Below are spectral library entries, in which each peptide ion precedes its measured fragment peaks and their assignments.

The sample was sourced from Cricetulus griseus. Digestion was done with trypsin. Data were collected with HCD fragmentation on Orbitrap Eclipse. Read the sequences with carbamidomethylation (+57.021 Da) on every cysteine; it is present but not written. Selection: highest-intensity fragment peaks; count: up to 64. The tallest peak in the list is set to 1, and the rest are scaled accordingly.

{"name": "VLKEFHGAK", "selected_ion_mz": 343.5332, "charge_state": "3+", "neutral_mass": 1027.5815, "mz": [110.071, 129.102, 130.086, 147.113, 160.198, 163.075, 174.992, 185.165, 213.160, 251.001, 268.782, 275.169, 361.027, 362.025, 400.208, 408.720, 465.265, 559.294, 599.737, 688.338, 816.441], "i": [0.27, 1.00, 0.17, 0.23, 0.10, 0.37, 0.16, 0.36, 0.09, 0.14, 0.09, 0.14, 0.33, 0.14, 0.36, 0.47, 0.20, 0.21, 0.10, 0.55, 0.12], "ion": ["immonium H", "y1-H2O", "y1-NH3", "y1", "", "", "", "a2", "b2", "", "", "y3", "", "", "y7-NH3++", "y7++", "y8++", "y5", "", "y6", "y7"]}
Match probability: 99%

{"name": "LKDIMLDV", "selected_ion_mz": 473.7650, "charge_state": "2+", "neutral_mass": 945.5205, "mz": [101.071, 102.055, 110.071, 118.086, 120.081, 129.102, 130.086, 132.101, 136.076, 143.118, 147.113, 173.129, 175.119, 177.102, 185.165, 187.107, 198.076, 199.180, 201.123, 205.097, 215.103, 217.138, 227.176, 228.133, 229.119, 233.113, 233.162, 242.186, 245.132, 249.158, 261.161, 288.204, 298.103, 319.140, 342.196, 346.205, 357.211, 360.160, 404.228, 445.250, 459.290, 464.770, 467.273, 470.299, 488.257, 500.361, 501.360, 515.329, 516.242, 601.337, 628.409, 645.338, 669.439, 685.439, 699.601, 714.421, 716.364, 721.388, 733.441, 742.453, 829.443, 832.460, 833.445, 834.467], "i": [0.11, 0.10, 0.14, 0.69, 0.79, 0.46, 0.07, 0.07, 0.12, 0.11, 0.16, 0.11, 0.21, 1.00, 0.11, 0.30, 0.08, 0.52, 0.21, 0.28, 0.12, 0.13, 0.17, 0.07, 0.27, 0.63, 0.10, 0.14, 0.11, 0.11, 0.08, 0.12, 0.07, 0.11, 0.07, 0.07, 0.15, 0.30, 0.09, 0.07, 0.07, 0.10, 0.14, 0.16, 0.16, 0.09, 0.10, 0.55, 0.07, 0.32, 0.09, 0.08, 0.08, 0.15, 0.08, 0.18, 0.18, 0.39, 0.09, 0.93, 0.18, 0.09, 0.11, 0.10], "ion": ["", "", "", "y1", "", "", "", "", "", "", "", "", "", "", "", "", "", "", "", "", "y2-H2O", "", "", "", "", "y2", "", "b2", "", "", "", "", "", "", "", "", "b3", "internal-DIM", "", "", "", "", "", "b4", "", "", "", "", "", "b5", "", "", "", "", "", "b6", "", "", "", "", "b7", "", "y7", ""]}
Match probability: 99%

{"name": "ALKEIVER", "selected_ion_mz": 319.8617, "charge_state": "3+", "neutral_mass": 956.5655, "mz": [110.071, 120.081, 129.102, 130.086, 135.758, 147.113, 157.133, 166.061, 171.149, 175.119, 177.103, 185.128, 185.165, 202.120, 204.134, 209.140, 210.612, 237.134, 240.134, 242.185, 264.181, 266.932, 269.123, 286.152, 288.426, 304.161, 328.691, 336.203, 337.199, 343.234, 371.182, 371.233, 378.716, 379.700, 385.256, 386.733, 387.229, 403.231, 420.720, 429.235, 442.265, 443.774, 476.225, 516.317, 522.264, 537.154, 555.350, 556.367, 621.335, 627.341, 645.348, 673.388, 758.396, 765.391], "i": [0.31, 0.26, 1.00, 0.13, 0.05, 0.13, 0.61, 0.15, 0.12, 0.39, 0.07, 0.20, 0.09, 0.09, 0.26, 0.10, 0.07, 0.35, 0.07, 0.07, 0.29, 0.06, 0.07, 0.09, 0.06, 0.81, 0.07, 0.20, 0.34, 0.09, 0.08, 0.07, 0.15, 0.66, 0.15, 0.10, 0.36, 0.43, 0.11, 0.21, 0.20, 0.07, 0.14, 0.18, 0.12, 0.06, 0.17, 0.07, 0.29, 0.10, 0.47, 0.16, 0.07, 0.05], "ion": ["", "", "", "", "", "", "a2", "", "", "y1", "", "b2", "", "y3++", "", "", "", "", "", "", "", "", "", "y2-H2O", "", "y2", "", "", "", "", "", "", "y6-NH3++", "", "", "", "y6++", "y3", "", "", "b4", "y7++", "", "y4", "", "", "b5", "", "", "y5-H2O", "", "", "", ""]}
Match probability: 99%